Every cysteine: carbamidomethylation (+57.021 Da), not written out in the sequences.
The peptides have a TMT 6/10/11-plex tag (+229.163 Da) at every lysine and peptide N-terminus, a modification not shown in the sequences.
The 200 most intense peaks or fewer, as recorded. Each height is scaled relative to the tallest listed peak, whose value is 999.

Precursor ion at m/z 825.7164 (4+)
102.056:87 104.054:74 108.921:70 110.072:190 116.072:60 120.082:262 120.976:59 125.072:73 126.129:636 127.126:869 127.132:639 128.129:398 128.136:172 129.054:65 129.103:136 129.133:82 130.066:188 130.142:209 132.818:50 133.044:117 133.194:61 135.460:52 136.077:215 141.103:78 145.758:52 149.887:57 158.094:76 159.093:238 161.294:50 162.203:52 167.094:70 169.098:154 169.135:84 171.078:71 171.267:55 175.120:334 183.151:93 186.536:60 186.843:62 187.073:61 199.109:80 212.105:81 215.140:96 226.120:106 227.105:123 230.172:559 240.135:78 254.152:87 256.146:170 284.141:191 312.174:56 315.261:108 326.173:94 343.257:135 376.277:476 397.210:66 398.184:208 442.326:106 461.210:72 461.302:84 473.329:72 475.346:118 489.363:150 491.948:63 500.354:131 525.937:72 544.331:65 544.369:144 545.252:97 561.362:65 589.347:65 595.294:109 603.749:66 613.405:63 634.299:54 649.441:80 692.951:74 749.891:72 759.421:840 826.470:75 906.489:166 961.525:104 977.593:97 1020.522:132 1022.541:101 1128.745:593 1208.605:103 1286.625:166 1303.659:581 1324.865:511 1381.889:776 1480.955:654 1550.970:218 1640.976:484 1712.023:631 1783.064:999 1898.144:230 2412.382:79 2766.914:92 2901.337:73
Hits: {"IVVTKEPVGVCAAITPWNFPAAMITR": "99%"}
Modified residues: only the fixed ones
Theoretical neutral mass: 3298.8340 Da
Error: +0.8 ppm
Matched intensity: 70%
Bonds covered: 15 of 25
Taxon: Cupriavidus necator
Neutral mass: 3298.836 Da
Fragment matches: 1783.064 b13 | 127.126 reporter ion | 759.421 y7 | 1381.889 b9 | 1480.955 b10 | 127.132 reporter ion | 126.129 reporter ion | 1712.023 b12 | 1128.745 b6 | 1303.659 y11 | 230.172 cleaved tag | 1324.865 b8 | 1640.976 b11 | 128.129 reporter ion | 175.120 y1 | 120.082 immonium F | 159.093 immonium W | 130.142 reporter ion | 398.184 internal-PWN | 284.141 internal-PW | 128.136 reporter ion | 256.146 internal-PW-28 | 906.489 y8 | 169.098 internal-PA | 343.257 b1 | 500.354 b5^2 | 227.105 internal-EP | 133.044 immonium C(cam) | 595.294 y10-17^2 | 315.261 a1 | 442.326 b2 | 545.252 internal-PWNF | 215.140 internal-IT | 326.173 internal-EPV | 254.152 internal-PVG | 102.056 immonium E | 129.133 reporter ion | 199.109 internal-TP | 141.103 internal-PA-28 | 240.135 internal-PAA | 158.094 y1-17 | 104.054 immonium M | 613.405 b7^2

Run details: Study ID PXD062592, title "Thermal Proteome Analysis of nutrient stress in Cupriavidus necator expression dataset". Taxonomy: Cupriavidus necator H16. Experimental condition: strain: H16; material: cells. Digestion was done with trypsin. The instrument in this experiment was Q Exactive. Note that fragments of known charge are reported as if singly charged.